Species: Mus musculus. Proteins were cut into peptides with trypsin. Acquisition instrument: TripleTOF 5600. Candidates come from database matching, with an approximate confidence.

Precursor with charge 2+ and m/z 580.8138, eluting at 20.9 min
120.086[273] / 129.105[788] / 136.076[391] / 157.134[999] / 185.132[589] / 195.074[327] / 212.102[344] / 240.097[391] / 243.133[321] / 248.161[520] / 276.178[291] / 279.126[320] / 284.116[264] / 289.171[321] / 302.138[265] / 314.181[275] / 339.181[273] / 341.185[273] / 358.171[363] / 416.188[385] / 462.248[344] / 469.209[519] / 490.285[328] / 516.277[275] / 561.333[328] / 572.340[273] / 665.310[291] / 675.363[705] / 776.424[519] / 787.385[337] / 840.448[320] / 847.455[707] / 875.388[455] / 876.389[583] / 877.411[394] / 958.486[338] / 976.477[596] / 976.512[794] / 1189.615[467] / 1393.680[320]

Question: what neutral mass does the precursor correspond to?
With 1.00728 as the proton mass, (m/z − 1.00728) × 2 = 1159.613 Da.

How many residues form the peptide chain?
11 amino acid residues.

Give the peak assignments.
248.161 is y2, 490.285 is y4, 561.333 is y5, 675.363 is y6, 776.424 is y7, 847.455 is y8, 976.512 is y9, 958.486 is y9-18, 157.134 is a2, 302.138 is int(EAT), 358.171 is int(ATNA)

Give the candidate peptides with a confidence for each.
AIEATNAEITK
ID confidence: confident, 99%

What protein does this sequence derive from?
Coiled-coil domain-containing protein 158 (Ccdc158, Q8CDI6), residues 510 to 520.